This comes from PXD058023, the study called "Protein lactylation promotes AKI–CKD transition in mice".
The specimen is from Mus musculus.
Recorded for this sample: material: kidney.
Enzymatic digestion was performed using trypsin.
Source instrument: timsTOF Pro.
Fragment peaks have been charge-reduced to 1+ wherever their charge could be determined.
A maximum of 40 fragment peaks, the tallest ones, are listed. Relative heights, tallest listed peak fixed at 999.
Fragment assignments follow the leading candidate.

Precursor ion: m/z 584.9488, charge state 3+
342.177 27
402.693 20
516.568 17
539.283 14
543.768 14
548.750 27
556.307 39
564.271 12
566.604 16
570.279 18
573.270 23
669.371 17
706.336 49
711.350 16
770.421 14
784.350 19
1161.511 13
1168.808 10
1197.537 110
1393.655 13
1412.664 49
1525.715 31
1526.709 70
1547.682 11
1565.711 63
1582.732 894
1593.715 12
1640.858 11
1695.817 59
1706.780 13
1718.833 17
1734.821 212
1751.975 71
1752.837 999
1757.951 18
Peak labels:
- y7(2+), 402.69
- y9(2+) +YE, 548.75
- y10 +T, 1197.54
- y11(2+) +K(hib), 706.34
- y12 +N, 1525.72
- y13 +G, 1582.73
- y14 +L, 1695.82
- b4, 342.18
- b5 +K(hib), 556.31
- b9(2+), 543.77
- y11-H2O, 1393.66
- y13-NH3, 1565.71
- b5-NH3, 539.28
- p, 1752.84
Matches: {"GLGNK(hib)TYEHFNAMGK": "90%"}
Calculated mass: 1751.8301 Da
Precursor error: -3.2 ppm
Matched intensity: 78%
Bonds covered: 8 of 14
Source protein: NADPH--cytochrome P450 reductase (Por, P37040)
Residues: 172-186
Species: Mus musculus
Specificity: one end was not made by the enzyme